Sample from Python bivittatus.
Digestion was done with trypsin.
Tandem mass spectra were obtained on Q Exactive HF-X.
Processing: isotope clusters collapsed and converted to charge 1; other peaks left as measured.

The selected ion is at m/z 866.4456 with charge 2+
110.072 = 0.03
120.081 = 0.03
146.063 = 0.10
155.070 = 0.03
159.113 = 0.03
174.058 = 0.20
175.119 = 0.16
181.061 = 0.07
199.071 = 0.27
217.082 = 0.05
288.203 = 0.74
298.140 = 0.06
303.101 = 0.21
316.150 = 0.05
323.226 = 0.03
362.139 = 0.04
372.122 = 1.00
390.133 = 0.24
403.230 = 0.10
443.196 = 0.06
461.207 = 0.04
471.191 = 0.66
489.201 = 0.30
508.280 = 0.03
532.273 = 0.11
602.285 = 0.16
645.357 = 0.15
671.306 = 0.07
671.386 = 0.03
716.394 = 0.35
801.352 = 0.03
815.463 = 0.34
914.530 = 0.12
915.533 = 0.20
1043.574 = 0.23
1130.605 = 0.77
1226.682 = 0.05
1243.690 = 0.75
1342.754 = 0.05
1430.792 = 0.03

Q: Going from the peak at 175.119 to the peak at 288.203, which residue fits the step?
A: The residue matching the gap of 113.084 is leucine or isoleucine (L/I), residue mass 113.084.

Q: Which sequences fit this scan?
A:
1) [Acetyl]-MESVLSEVVALEDLR (0.99)

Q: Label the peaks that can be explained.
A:
146.063,a1
174.058,b1
175.119,y1
199.071,internal ES-H2O
217.082,internal ES
288.203,y2
298.140,internal ESV-H2O
303.101,b2
316.150,internal ESV
362.139,a3
372.122,b3-H2O
390.133,b3
403.230,y3
461.207,a4
471.191,b4-H2O
489.201,b4
532.273,y4
602.285,b5
645.357,y5
671.306,b6-H2O
716.394,y6
815.463,y7
914.530,y8
1043.574,y9
1130.605,y10
1243.690,y11
1342.754,y12